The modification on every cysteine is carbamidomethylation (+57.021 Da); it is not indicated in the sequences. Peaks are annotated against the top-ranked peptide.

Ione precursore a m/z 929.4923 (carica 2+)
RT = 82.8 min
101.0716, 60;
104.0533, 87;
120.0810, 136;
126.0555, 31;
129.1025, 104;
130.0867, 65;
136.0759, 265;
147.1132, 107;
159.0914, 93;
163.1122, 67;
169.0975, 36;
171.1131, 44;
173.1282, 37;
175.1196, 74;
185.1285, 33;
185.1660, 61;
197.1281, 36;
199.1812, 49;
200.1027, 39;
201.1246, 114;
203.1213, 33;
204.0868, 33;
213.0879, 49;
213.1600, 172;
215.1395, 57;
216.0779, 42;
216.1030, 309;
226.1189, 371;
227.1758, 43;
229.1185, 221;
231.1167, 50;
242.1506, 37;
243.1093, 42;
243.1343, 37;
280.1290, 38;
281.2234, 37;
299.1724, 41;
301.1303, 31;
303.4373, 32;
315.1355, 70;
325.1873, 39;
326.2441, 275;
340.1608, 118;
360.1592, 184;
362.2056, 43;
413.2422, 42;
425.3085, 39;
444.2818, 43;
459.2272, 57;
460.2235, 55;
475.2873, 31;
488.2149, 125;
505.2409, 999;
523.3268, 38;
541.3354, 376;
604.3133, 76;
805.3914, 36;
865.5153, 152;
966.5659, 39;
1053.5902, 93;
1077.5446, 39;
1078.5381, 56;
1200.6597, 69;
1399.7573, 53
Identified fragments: y1 = 147.1132, y4 = 444.2818, y5 = 541.3354, y8 = 865.5153, y9 = 966.5659, y10 = 1053.5902, y11 = 1200.6597, y13 = 1399.7573, b2 = 229.1185, b3 = 360.1592, b4 = 459.2272, b7 = 805.3914, y1-H2O = 129.1025, y1-NH3 = 130.0867, y5-H2O = 523.3268, a2 = 201.1246, int VAQ = 299.1724, int PNL = 325.1873, imm. Q = 101.0716, imm. M = 104.0533, imm. F = 120.0810
ID: DLMVAQFSTPNLPPSLK
Estimated confidence: 99%
Formula: C84H136N20O25S | Calculated mass: 1856.9706 Da | Precursor error: -0.3 ppm | Share of listed intensity explained: 33% | Bonds covered: 10 of 16 | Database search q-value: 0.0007 | Protein match: Acylamino-acid-releasing enzyme (Apeh, Q8R146) | Position in protein: 418-434 | Organism: Mus musculus | Measured neutral mass: 1856.970 Da

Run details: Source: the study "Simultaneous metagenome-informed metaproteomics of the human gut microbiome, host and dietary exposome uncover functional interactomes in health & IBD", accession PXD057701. Species in the dataset: Homo sapiens and Mus musculus. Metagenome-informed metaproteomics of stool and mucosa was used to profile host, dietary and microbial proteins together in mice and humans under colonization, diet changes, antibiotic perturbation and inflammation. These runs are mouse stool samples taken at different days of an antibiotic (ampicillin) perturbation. Proteins were digested with trypsin. Note that fragmentation was by HCD.